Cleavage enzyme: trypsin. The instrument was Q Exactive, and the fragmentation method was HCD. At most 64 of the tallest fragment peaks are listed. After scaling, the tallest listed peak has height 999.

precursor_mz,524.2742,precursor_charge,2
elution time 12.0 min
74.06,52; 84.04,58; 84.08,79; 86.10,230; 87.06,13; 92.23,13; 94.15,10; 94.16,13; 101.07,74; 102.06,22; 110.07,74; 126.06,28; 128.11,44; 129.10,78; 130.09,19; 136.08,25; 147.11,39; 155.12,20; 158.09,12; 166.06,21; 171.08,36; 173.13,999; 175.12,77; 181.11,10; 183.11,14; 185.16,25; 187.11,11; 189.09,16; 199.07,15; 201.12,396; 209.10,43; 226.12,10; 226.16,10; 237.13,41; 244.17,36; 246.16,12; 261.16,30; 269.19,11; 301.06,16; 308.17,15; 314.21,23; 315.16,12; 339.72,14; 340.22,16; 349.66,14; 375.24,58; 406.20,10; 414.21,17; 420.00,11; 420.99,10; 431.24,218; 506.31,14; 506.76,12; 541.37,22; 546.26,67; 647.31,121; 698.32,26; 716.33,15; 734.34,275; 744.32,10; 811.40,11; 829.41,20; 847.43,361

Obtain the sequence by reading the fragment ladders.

The precursor ion (m/z 524.2742, charge 2+) has a neutral mass of 1046.534 Da.

y fragments, read from the C-terminus, starting with one water and one proton (19.018):
y1 175.12: +156.10 = R
y2 246.16: +71.04 = A
y4 431.24: +185.08 = a gap that may be A + N, or G + Q (this step gives no order)
y5 546.26: +115.02 = D
y6 647.31: +101.05 = T
y7 734.34: +87.03 = S
y8 847.43: +113.09 = L/I
How far from the last y ion to MH+? 200.11 = a gap that may be L/I + S, or T + V (this step gives no order)

Beginning at a proton (1.007), read the b ions from the N-terminus:
b2 201.12: +200.11 = a gap that may be L/I + S, or T + V (this step gives no order)
b3 314.21: +113.09 = L/I

These singly charged ions give only part of the sequence: <gap 200.11>LSTD<gap 185.08>AR. L is written for L/I.

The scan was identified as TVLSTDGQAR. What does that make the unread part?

200.11 Da is TV, whose residues add up to 200.116.
185.08 Da is GQ, whose residues add up to 185.080.
The whole peptide comes to 1046.536 Da, against 1046.534 measured.

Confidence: 0.99
Annotation: a2 = 173.13; b2 = 201.12; y8 = 847.43; y7 = 734.34; immonium L/I = 86.10; y4 = 431.24; y6 = 647.31; y1 = 175.12; immonium Q = 101.07; y5 = 546.26; immonium Q-NH3 = 84.04; a1 = 74.06; internal ST-H2O = 171.08; b3 = 314.21; y8-H2O = 829.41; y4-NH3 = 414.21; internal ST = 189.09; y7-H2O = 716.33; b2-H2O = 183.11; y2 = 246.16; y6-H2O^2+ = 315.16; y1-NH3 = 158.09